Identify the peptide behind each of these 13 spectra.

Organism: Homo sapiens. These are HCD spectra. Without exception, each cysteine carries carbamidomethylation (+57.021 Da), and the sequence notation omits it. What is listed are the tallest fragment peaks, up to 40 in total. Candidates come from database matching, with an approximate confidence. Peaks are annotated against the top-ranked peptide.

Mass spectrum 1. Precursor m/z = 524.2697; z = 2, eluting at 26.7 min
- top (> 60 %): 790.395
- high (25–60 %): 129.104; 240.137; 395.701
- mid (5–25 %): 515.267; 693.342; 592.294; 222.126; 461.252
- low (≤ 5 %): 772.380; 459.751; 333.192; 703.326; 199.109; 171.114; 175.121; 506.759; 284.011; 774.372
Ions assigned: int. PT-CO = 171.114; y1 = 175.121; int. PT = 199.109; y4-H2O^2 = 222.126; b2-H2O = 240.137; y3 = 333.192; y7^2 = 395.701; y8^2 = 459.751; y4 = 461.252; precursor-H2O^2 = 515.267; y5 = 592.294; y6 = 693.342; y7-H2O = 772.380; y7 = 790.395
Ranked matches:
1) EKPTMQASR, probability 0.99
Calculated mass: 1046.5179 Da; Matched intensity: 83%; Residues whose order the peaks leave open: A7-S8

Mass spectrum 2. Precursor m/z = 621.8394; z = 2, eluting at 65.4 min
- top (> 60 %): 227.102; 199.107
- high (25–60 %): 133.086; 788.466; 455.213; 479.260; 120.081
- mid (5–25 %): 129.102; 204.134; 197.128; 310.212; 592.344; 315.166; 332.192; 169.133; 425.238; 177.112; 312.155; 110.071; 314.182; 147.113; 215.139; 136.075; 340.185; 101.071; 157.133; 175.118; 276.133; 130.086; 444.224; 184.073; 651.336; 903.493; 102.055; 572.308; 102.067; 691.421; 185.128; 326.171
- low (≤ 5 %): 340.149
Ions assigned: imm Q = 101.071; imm E = 102.055; imm F = 120.081; y1-H2O = 129.102; y1-NH3 = 130.086; y1 = 147.113; int. PV-CO = 169.133; int. PV = 197.128; a2 = 199.107; y2 = 204.134; b2 = 227.102; int. FQ = 276.133; int. PVL = 310.212; int. DPV = 312.155; y3-H2O = 314.182; y3-NH3 = 315.166; int. IDP = 326.171; y3 = 332.192; b3 = 340.185; int. IDPV = 425.238; b4 = 455.213; y4 = 479.260; y5 = 592.344; b6 = 651.336; y7 = 788.466; y8 = 903.493
Ranked matches:
1) PEIDPVLFQGK, probability 0.99
Calculated mass: 1241.6656 Da; Matched intensity: 80%; Residues whose order the peaks leave open: P1-E2, P5-V6

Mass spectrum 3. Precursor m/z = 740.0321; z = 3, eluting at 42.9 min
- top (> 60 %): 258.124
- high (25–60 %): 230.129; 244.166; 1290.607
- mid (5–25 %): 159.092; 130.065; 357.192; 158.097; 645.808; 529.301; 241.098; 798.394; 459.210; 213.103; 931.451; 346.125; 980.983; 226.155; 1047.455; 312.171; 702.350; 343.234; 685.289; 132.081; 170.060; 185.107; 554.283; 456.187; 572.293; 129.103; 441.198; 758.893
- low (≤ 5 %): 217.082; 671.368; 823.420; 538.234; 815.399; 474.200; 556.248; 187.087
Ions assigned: y1-H2O = 129.103; imm W = 159.092; int. SE = 217.082; y2-H2O = 226.155; a2 = 230.129; y2 = 244.166; b2 = 258.124; y3 = 343.234; int. SEE = 346.125; b3 = 357.192; int. SEEL = 459.210; y5 = 529.301; y13^2 = 645.808; y14^2 = 702.350; y15^2 = 758.893; y8 = 798.394; b7 = 815.399; y16^2 = 823.420; y18^2 = 931.451; y19^2 = 980.983; y13 = 1290.607
Ranked matches:
1) WAVSEELLPNSGHGPDGEVPK, probability 0.99
Calculated mass: 2217.0702 Da; Matched intensity: 71%; Residues whose order the peaks leave open: W1-A2, S4-E5, P9-H13, G14-D16, G17-E18, P20-K21

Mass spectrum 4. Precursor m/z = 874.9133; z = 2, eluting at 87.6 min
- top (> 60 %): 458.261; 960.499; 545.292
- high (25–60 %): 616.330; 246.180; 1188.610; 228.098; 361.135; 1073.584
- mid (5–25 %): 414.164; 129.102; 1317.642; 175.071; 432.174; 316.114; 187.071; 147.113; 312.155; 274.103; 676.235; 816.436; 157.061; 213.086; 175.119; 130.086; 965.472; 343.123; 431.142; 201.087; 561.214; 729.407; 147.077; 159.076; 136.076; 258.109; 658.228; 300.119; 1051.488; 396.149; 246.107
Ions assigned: y1-H2O = 129.102; y1-NH3 = 130.086; a2 = 147.077; y1 = 147.113; b2-H2O = 157.061; int. SA = 159.076; b2 = 175.071; int. AD = 187.071; int. AE = 201.087; int. PD = 213.086; b3-H2O = 228.098; b3 = 246.107; y2 = 246.180; int. ADA = 258.109; int. SAD = 274.103; int. SPD = 300.119; int. PDV = 312.155; int. DAE = 316.114; b4-H2O = 343.123; b4 = 361.135; b5-H2O = 414.164; int. DAED = 431.142; b5 = 432.174; y4 = 458.261; y5 = 545.292; b6 = 561.214; y6 = 616.330; b7-H2O = 658.228; b7 = 676.235; y7 = 729.407; y8 = 816.436; y10 = 960.499; y11 = 1073.584; y12 = 1188.610; y13 = 1317.642
Ranked matches:
1) SSADAEDLSGSIASPDVK, probability 0.99
Calculated mass: 1747.8112 Da; Matched intensity: 95%; Residues whose order the peaks leave open: S9-G10, P15-D16

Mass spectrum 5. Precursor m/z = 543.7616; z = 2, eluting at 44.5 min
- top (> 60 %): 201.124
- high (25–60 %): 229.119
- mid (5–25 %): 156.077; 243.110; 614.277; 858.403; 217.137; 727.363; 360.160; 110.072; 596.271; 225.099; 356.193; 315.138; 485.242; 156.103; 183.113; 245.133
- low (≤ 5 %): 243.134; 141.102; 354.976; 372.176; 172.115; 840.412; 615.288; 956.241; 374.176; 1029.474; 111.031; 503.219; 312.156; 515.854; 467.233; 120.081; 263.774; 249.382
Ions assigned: imm H = 110.072; y1 = 156.077; a2 = 201.124; int. IM-CO = 217.137; y2-H2O = 225.099; b2 = 229.119; y2 = 243.110; int. LE = 243.134; int. IM = 245.133; y3 = 356.193; b3 = 360.160; int. LEE = 372.176; int. MLE = 374.176; y4 = 485.242; int. MLEE = 503.219; y5-H2O = 596.271; y5 = 614.277; y6 = 727.363; y7 = 858.403
Ranked matches:
1) DIMLEELSH, probability 0.99
Calculated mass: 1085.5063 Da; Matched intensity: 87%; Residues whose order the peaks leave open: D1-I2

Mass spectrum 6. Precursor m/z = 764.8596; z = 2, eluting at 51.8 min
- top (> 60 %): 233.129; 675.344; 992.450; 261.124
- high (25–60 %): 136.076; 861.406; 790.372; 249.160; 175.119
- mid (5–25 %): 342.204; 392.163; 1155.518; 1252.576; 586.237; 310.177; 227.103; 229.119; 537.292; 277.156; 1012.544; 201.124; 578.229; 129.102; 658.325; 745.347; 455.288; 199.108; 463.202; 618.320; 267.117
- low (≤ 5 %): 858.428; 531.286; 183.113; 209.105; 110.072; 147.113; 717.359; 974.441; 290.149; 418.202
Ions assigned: imm Y = 136.076; y1 = 175.119; int. SL-H2O = 183.113; int. SL = 201.124; int. YP-CO = 233.129; a2 = 249.160; int. YP = 261.124; b2 = 277.156; y2 = 290.149; int. PYM = 392.163; y3 = 418.202; int. PYMA = 463.202; y4 = 531.286; int. PYMAN[+0.9840] = 578.229; y5 = 618.320; y6-NH3 = 658.325; y6 = 675.344; y7 = 790.372; y8 = 861.406; y9-H2O = 974.441; y9 = 992.450; y10 = 1155.518; y11 = 1252.576
Ranked matches:
1) IYPYMAN[+0.9840]GSLQDR, probability 0.99
Calculated mass: 1527.7028 Da; Matched intensity: 82%; Residues whose order the peaks leave open: I1-Y2

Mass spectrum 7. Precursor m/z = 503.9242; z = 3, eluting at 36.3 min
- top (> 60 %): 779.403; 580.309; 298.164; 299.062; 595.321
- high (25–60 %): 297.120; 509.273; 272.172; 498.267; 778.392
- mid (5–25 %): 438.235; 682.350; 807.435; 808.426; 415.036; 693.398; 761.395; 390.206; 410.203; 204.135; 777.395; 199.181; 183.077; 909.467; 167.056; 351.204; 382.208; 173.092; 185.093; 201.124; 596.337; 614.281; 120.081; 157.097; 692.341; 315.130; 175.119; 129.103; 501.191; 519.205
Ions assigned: y1 = 175.119; y2 = 272.172; y5^2 = 298.164; y7^2 = 390.206; y4 = 498.267; b5-H2O = 501.191; b5 = 519.205; y5 = 595.321; b6-H2O = 614.281; y6 = 682.350; y7-H2O = 761.395; y7 = 779.403
Ranked matches:
1) SSEQSLVPSPPEPR, probability 0.99
Calculated mass: 1508.7471 Da; Matched intensity: 39%; Residues whose order the peaks leave open: S1-S5, L6-V7, P11-E12

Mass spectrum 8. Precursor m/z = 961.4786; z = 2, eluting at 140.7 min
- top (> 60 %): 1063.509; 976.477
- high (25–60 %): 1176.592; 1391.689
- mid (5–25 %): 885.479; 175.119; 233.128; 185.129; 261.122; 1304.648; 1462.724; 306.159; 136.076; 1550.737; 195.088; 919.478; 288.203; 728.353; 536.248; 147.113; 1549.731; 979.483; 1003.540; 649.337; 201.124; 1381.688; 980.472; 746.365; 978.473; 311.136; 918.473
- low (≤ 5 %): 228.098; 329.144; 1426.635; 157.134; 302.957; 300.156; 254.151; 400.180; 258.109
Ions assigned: a2 = 157.134; y1 = 175.119; b2 = 185.129; int. LS = 201.124; y2 = 306.159; y4 = 536.248; y5 = 649.337; b8-H2O = 728.353; b8 = 746.365; y8 = 976.477; y9 = 1063.509; y10 = 1176.592; y11 = 1304.648; y12 = 1391.689; y13 = 1462.724; y14 = 1549.731; y14 isotope = 1550.737
Ranked matches:
1) IATSSASQLSPTELTEMR, probability 0.99
Calculated mass: 1920.9463 Da; Matched intensity: 68%; Residues whose order the peaks leave open: I1-A2, T3-S4, P11-E13, T15-E16

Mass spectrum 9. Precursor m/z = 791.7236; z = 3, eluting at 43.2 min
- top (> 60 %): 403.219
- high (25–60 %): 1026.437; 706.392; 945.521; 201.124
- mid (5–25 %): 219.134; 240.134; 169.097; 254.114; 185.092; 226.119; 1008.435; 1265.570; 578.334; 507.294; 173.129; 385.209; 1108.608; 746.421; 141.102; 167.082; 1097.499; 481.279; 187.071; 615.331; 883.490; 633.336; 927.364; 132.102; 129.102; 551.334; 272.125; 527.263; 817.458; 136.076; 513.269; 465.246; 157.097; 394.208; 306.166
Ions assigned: y1 = 132.102; int. PA-CO = 141.102; int. PS-CO = 157.097; int. PS-H2O = 167.082; int. PA = 169.097; int. PS = 185.092; b2 = 187.071; y2-H2O = 201.124; y2 = 219.134; int. QP = 226.119; int. PAA = 240.134; int. PSS-H2O = 254.114; int. PSS = 272.125; y3 = 306.166; y4-H2O = 385.209; int. PAGPA = 394.208; y4 = 403.219; int. PAAPAG = 465.246; int. PALAQ = 481.279; int. PAGPAL = 507.294; y5-H2O = 513.269; int. PALAQP = 578.334; y9 = 883.490; b10 = 927.364; b11-H2O = 1008.435; b11 = 1026.437; y12 = 1108.608; b14 = 1265.570
Ranked matches:
1) GEEAGPEGEAVPAAPAGPALAQPSSL, probability 0.90
Calculated mass: 2372.1496 Da; Matched intensity: 76%; Residues whose order the peaks leave open: G1-E2, E3-A10, P12-A14, P15-G17, P18-Q22

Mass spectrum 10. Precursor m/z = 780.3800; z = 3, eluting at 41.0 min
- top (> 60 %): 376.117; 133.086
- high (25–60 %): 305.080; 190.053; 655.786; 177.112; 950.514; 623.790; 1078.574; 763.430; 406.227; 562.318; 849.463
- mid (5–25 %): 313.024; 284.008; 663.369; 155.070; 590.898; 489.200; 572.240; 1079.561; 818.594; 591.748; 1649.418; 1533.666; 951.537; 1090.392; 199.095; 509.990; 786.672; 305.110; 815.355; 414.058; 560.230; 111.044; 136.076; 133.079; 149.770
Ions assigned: b1 = 190.053; b2 = 305.080; b3 = 376.117; y4 = 406.227; b4 = 489.200; y6 = 562.318; b5-H2O = 572.240; y7 = 663.369; y9 = 849.463; y10 = 950.514; y11 = 1078.574
Ranked matches:
1) [+42.0106]-M[+15.9949]DALTANGTTNIQTSVTGVTASK, probability 0.90
Calculated mass: 2338.1322 Da; Matched intensity: 47%; Residues whose order the peaks leave open: T5-I12, S15-V16, G18-V19, T20-K23

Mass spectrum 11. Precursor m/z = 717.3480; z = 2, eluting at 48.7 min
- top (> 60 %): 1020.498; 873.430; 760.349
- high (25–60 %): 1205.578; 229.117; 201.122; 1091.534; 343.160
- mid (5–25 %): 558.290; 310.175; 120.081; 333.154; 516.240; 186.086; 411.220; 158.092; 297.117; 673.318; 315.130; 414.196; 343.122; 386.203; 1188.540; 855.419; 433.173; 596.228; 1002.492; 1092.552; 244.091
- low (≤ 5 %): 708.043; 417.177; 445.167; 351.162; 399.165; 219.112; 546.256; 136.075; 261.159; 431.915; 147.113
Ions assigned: imm F = 120.081; imm Y = 136.075; y1 = 147.113; int. NA-CO = 158.092; int. NA = 186.086; a2 = 201.122; int. AF = 219.112; b2 = 229.117; int. EN = 244.091; int. FL = 261.159; int. ENA-H2O = 297.117; y2 = 310.175; int. ENA = 315.130; int. NAF = 333.154; b3 = 343.160; a4 = 386.203; y3 = 411.220; b4 = 414.196; y4 = 558.290; y5 = 673.318; y6 = 760.349; y7-H2O = 855.419; y7 = 873.430; y8-H2O = 1002.492; y8 = 1020.498; y9 = 1091.534; y10 = 1205.578
Ranked matches:
1) VENAFLSDFTYK, probability 0.99
Calculated mass: 1432.6874 Da; Matched intensity: 90%; Residues whose order the peaks leave open: V1-E2

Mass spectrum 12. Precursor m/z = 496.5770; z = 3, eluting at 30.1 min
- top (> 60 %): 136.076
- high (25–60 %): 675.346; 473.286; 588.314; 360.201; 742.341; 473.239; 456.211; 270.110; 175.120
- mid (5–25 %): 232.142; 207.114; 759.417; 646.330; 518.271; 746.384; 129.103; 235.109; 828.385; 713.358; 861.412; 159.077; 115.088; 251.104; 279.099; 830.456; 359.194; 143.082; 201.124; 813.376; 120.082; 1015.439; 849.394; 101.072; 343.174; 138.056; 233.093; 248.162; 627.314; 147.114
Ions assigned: imm Q = 101.072; int. AS = 159.077; y1 = 175.120; y2 = 232.142; int. PGD = 270.110; y3-NH3 = 343.174; b3 = 359.194; y3 = 360.201; b4-NH3 = 456.211; b4 = 473.239; y4 = 473.286; y5 = 588.314; b6 = 627.314; y6 = 675.346; b7 = 742.341; y7 = 746.384; b8 = 813.376; y8 = 861.412; b10 = 1015.439
Ranked matches:
1) KTENPGDASDLQGR, probability 0.99
Calculated mass: 1486.7012 Da; Matched intensity: 57%; Residues whose order the peaks leave open: K1-E3, P5-G6

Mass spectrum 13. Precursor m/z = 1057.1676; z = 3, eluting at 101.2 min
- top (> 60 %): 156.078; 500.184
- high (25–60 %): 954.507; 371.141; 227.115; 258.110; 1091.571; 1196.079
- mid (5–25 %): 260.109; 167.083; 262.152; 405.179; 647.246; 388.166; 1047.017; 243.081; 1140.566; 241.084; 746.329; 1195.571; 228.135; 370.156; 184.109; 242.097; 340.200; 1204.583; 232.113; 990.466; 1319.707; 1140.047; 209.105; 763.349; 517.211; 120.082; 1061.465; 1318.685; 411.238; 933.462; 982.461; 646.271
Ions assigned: imm F = 120.082; y1 = 156.078; y2-H2O = 209.105; y2 = 227.115; int. VQ = 228.135; a2 = 232.113; b2-H2O = 242.097; b2-NH3 = 243.081; int. QE = 258.110; b2 = 260.109; y3 = 340.200; b3-H2O = 370.156; b3-NH3 = 371.141; b3 = 388.166; int. QEF = 405.179; y4 = 411.238; b4-NH3 = 500.184; b4 = 517.211; b5-H2O = 646.271; b6-NH3 = 746.329; b6 = 763.349; y9 = 954.507; y18^2 = 990.466; y19^2 = 1047.017; y10 = 1091.571; y20^2 = 1140.047; y21-NH3^2 = 1195.571; y21-NH3^2 isotope = 1196.079
Ranked matches:
1) QMQEFVQWLNSEEAMNLHPVEFAALAH, probability 0.99
Calculated mass: 3168.4797 Da; Matched intensity: 81%; Residues whose order the peaks leave open: Q1-M2, F5-V6, N10-L17, P19-A23